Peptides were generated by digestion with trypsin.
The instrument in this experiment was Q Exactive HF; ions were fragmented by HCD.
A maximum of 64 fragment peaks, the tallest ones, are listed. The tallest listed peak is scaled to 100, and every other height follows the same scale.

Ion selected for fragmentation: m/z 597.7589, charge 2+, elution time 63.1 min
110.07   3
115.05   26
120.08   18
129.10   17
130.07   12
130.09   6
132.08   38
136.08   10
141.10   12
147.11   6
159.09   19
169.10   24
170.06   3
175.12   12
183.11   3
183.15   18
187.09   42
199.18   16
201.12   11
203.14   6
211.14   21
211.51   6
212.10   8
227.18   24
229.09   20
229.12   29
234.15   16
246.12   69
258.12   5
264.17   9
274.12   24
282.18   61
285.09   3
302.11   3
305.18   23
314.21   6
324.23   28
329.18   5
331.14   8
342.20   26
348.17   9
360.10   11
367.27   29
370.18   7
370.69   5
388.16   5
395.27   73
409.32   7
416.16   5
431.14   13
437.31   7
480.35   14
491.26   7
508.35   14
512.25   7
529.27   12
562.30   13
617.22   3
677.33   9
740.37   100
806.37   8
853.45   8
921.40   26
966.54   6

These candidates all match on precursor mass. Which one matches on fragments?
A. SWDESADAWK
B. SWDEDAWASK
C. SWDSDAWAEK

Which one? B, SWDEDAWASK.

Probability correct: 0.99
Assignments: 129.10 (y1-H2O), 130.09 (y1-NH3), 147.11 (y1), 159.09 (immonium W), 234.15 (y2), 246.12 (a2), 274.12 (b2), 305.18 (y3), 360.10 (internal DED), 431.14 (internal DEDA), 491.26 (y4), 562.30 (y5), 677.33 (y6), 806.37 (y7), 921.40 (y8)